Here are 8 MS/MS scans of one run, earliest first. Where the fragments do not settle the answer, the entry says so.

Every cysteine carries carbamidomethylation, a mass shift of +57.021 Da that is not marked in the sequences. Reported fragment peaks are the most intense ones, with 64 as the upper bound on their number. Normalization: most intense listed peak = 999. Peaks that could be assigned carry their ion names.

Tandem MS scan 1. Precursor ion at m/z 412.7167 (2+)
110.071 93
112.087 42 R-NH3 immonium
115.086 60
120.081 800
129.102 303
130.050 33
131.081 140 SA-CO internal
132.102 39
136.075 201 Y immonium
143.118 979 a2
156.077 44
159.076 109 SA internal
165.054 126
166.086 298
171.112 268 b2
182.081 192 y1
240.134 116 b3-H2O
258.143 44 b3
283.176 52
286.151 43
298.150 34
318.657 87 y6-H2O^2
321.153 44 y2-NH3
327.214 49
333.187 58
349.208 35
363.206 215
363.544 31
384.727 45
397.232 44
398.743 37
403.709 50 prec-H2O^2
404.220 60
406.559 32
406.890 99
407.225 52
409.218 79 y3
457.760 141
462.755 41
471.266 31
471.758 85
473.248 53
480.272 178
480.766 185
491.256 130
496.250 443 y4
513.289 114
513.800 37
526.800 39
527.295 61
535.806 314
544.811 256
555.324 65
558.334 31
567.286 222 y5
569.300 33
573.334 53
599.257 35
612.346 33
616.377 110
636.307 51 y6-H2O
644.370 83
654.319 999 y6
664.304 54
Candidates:
* GLSASARY, probability 95%
Bond coverage: 5 of 7 | Protein's organism: Homo sapiens | Stretches of unproven order: G1-L2, A6-R7

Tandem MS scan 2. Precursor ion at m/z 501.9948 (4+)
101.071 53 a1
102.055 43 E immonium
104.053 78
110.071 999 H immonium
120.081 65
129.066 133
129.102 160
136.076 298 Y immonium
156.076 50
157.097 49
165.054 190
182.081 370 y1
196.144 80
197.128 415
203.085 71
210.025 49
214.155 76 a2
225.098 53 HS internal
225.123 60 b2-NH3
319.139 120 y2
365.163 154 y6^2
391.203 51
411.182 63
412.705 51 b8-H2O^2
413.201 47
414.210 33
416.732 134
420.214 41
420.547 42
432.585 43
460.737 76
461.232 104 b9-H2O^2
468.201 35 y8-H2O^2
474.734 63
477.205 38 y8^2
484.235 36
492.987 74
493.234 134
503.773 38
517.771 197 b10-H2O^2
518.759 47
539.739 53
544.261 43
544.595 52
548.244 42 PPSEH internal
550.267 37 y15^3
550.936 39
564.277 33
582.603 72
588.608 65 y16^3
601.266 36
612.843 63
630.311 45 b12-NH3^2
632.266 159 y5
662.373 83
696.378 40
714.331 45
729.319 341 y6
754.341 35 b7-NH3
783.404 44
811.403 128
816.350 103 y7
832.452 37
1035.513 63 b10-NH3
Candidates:
* QIDSGRNAPLHSPPSEHY, probability 90%
Bond coverage: 8 of 17 | Protein's organism: Homo sapiens | Stretches of unproven order: Q1-I2, S4-L10, P14-E16

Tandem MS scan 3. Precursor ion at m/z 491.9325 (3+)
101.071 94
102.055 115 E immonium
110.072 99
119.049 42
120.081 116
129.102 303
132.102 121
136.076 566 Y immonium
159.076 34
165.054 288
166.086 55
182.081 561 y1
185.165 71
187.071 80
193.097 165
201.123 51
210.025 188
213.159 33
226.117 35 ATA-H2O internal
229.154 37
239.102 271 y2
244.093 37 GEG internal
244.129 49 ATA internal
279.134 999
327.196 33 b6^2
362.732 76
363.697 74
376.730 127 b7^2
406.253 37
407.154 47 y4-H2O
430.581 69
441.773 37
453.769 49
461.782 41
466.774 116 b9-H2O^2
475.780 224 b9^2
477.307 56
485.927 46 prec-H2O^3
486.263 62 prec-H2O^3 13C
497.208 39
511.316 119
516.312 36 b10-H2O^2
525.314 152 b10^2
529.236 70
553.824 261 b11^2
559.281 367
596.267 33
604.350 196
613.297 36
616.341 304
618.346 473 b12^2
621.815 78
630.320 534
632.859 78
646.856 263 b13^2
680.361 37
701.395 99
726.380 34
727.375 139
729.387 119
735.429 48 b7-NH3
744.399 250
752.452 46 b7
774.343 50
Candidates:
* RRATAPVPTVGEGY, probability 98%
Bond coverage: 7 of 13 | Protein's organism: Homo sapiens | Stretches of unproven order: R1-P6, P8-T9

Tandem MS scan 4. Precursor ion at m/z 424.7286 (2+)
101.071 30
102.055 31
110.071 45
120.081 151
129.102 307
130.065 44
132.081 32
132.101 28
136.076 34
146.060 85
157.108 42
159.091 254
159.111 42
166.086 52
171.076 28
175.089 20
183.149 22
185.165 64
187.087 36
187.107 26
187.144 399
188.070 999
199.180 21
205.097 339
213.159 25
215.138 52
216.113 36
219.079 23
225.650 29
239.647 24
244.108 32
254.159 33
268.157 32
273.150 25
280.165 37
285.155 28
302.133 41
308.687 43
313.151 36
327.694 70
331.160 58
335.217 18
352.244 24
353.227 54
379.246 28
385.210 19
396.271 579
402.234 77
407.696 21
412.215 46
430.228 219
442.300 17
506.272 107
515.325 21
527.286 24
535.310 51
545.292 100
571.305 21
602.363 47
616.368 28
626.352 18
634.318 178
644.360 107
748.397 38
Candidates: no peptide assigned

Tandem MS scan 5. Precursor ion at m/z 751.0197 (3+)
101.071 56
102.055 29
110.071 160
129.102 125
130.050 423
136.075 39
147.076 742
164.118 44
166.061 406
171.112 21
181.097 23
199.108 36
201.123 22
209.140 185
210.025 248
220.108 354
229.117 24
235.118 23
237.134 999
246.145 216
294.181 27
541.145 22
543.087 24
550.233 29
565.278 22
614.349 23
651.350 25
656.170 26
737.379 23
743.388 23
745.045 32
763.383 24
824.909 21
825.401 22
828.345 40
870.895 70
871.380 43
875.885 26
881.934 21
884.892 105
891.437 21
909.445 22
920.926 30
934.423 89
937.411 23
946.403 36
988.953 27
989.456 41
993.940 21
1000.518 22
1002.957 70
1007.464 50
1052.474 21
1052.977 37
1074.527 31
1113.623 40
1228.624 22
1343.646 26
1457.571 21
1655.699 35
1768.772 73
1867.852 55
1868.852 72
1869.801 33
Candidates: no reliable match

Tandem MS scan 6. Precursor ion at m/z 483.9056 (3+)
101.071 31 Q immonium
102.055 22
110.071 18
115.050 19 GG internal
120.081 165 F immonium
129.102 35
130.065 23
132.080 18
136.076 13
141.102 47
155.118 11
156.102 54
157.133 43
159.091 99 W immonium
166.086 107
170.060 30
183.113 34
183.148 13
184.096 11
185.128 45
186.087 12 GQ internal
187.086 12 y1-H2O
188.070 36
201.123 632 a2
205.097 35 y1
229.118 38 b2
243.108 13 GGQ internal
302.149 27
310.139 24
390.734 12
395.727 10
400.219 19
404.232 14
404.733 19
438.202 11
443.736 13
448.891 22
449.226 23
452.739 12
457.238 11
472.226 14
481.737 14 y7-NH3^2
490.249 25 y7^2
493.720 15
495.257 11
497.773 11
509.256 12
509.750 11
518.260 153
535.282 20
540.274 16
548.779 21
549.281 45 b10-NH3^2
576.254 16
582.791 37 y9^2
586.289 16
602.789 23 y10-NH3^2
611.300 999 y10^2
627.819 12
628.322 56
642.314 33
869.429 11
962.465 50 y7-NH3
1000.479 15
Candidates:
* DIGGQPRFRSMW, probability 90%
Bond coverage: 4 of 11 | Stretches of unproven order: D1-I2, G4-Q5, P6-M11

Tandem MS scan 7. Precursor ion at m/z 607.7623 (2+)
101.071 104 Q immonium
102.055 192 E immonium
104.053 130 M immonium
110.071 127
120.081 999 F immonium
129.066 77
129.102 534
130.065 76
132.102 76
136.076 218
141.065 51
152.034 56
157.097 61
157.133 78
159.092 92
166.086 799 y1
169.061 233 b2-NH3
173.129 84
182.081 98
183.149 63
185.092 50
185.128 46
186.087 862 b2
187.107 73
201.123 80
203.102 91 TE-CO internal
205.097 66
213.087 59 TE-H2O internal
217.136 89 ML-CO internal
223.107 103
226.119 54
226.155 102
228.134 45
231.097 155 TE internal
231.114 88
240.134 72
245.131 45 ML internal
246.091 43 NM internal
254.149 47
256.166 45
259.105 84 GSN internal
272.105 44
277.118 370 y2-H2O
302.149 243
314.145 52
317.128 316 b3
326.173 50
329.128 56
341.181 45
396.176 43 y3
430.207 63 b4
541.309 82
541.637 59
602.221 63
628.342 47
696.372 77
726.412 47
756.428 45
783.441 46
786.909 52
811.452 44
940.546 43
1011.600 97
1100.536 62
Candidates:
* GQMLGSNMTEF, probability 85%
Bond coverage: 5 of 10 | Protein's organism: Homo sapiens | Stretches of unproven order: G1-Q2, G5-M8, T9-E10

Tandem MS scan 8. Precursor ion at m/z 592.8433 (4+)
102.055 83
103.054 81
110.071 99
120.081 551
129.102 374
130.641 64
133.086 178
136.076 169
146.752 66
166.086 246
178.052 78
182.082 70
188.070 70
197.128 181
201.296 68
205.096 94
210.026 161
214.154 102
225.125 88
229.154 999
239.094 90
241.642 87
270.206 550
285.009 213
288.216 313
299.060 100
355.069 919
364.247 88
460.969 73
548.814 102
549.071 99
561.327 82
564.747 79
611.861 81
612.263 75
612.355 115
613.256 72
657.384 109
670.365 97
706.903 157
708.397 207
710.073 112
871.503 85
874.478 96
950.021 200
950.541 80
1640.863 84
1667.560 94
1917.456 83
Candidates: none found

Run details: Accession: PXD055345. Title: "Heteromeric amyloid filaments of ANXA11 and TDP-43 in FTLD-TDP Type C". Sample origin: Homo sapiens. Sarkosyl-insoluble filaments, HFIP disassembly, urea, reduction/alkylation, chymotrypsin digestion, STAGE-tip fractionation (5-60% MeCN), nanoLC C18, Q Exactive Plus, DDA top15. The sample: material: prefrontal cortex, sarkosyl-insoluble filament extract; clinical group: FTLD-TDP type C; extract: sarkosyl-insoluble, chymotrypsin digest; fraction: 2. Cleaved with chymotrypsin. Acquisition details: instrument Q Exactive Plus, fragmentation HCD.